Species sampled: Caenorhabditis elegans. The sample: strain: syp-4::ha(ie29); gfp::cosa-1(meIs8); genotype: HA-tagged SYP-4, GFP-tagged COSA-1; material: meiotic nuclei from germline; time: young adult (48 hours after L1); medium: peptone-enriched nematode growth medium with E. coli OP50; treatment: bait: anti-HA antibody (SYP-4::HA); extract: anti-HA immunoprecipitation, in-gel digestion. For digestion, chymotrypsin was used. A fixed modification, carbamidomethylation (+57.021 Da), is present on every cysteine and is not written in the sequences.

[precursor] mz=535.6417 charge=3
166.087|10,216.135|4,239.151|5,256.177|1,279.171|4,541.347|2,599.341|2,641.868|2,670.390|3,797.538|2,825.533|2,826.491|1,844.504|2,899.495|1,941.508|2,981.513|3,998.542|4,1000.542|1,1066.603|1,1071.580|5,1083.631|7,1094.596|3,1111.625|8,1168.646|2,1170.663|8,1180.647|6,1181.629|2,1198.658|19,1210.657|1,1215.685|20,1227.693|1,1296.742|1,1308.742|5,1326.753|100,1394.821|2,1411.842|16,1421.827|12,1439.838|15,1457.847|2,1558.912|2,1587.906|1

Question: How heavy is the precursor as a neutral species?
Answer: 1603.903 Da. Working: subtract the proton mass 1.00728 from the m/z, then multiply by 3.

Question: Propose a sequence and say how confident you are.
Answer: VRATIERDGLSKIF
Reliability: 99%

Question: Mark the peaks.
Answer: 166.087 = y1; 216.135 = int(SK); 239.151 = b2-NH3; 256.177 = b2; 279.171 = y2; 541.347 = b5; 670.390 = b6; 826.491 = b7; 981.513 = b9-NH3; 998.542 = b9; 1083.631 = a10; 1094.596 = b10-NH3; 1111.625 = b10; 1170.663 = a11; 1180.647 = b11-H2O; 1181.629 = b11-NH3; 1198.658 = b11; 1308.742 = b12-H2O; 1326.753 = b12; 1411.842 = a13; 1421.827 = b13-H2O; 1439.838 = b13

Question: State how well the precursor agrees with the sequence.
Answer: The error is -0.8 ppm relative to the theoretical m/z of 535.6421.